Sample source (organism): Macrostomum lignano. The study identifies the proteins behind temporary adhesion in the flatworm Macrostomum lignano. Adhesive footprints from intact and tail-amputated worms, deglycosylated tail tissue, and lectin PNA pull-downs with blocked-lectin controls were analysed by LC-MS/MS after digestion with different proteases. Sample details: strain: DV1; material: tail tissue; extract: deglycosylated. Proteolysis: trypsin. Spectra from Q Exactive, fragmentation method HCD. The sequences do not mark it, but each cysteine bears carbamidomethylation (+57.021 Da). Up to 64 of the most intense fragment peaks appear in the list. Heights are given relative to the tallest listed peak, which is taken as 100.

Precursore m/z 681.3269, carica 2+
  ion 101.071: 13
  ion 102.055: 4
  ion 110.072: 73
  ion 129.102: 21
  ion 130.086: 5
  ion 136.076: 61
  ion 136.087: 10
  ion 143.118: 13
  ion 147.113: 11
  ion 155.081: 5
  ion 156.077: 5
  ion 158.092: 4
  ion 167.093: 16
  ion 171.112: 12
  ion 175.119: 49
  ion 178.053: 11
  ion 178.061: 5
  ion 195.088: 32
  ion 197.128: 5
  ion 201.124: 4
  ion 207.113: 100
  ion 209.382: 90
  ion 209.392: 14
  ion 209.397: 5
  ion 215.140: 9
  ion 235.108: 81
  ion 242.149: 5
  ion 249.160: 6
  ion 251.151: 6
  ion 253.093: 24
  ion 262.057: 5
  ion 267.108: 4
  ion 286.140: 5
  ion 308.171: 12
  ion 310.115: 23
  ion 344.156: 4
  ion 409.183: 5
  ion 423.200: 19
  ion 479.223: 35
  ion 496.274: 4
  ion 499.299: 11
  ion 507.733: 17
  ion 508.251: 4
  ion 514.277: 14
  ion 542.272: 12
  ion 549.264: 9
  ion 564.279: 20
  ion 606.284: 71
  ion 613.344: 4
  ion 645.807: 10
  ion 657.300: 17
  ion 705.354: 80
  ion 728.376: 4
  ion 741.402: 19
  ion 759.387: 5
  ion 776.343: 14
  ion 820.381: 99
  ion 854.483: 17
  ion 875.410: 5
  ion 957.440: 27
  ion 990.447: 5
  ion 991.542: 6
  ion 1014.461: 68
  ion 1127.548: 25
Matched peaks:
175.119 y1+
549.264 y5+
606.284 y6+
705.354 y7+
820.381 y8+
957.440 y9+
479.223 y9++
1014.461 y10+
507.733 y10++
1127.548 y11+
564.279 y11++
645.807 y12++
235.108 b2+
542.272 b5+
657.300 b6+
158.092 y1-NH3+
344.156 y3-NH3+
207.113 a2+
514.277 a5+
143.118 LG-CO internal
167.093 GH-CO internal
171.112 LG internal
195.088 GH internal
253.093 HD internal
308.171 LGH internal
310.115 GHD internal
409.183 GHDV internal
423.200 LGHD internal
102.055 E immonium
110.072 H immonium
136.076 Y immonium
What it could be:
- AYLGHDVGTSGER, probability 99%
Elemental formula: C57H88N18O21
Calculated monoisotopic mass: 1360.6371 Da
Precursor error: +1.5 ppm
Share of listed intensity explained: 75%
Cleavages seen: 9 of 12
Neutral mass: 1360.639 Da
Stretches of unproven order: T9-E12